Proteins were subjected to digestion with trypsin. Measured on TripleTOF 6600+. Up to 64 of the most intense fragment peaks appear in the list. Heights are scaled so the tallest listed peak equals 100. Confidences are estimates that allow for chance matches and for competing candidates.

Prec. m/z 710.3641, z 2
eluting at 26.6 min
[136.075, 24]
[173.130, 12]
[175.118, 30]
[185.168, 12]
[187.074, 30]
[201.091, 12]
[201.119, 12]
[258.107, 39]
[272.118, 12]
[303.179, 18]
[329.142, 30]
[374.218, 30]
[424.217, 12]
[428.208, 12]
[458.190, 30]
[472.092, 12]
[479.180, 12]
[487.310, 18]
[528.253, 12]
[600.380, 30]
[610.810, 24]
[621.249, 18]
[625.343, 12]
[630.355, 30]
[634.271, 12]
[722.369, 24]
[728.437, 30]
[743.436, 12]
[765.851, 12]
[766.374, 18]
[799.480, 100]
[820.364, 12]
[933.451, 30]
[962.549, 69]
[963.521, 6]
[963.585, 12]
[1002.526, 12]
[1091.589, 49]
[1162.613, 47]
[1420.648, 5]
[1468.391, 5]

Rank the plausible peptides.
DAAAEYAQLLAQR
Conf.: high, 99%

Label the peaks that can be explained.
136.075 → imm. Y
175.118 → y1
187.074 → b2
258.107 → b3
303.179 → y2
329.142 → b4
374.218 → y3
458.190 → b5
600.380 → y5
621.249 → b6
728.437 → y6
799.480 → y7
820.364 → b8
962.549 → y8
1091.589 → y9
1162.613 → y10

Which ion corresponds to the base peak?
m/z 799.480, ion y7, the last 7 residues (AQLLAQR), charge 1+.

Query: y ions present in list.
y1, y2, y3, y5, y6, y7, y8, y9 and y10.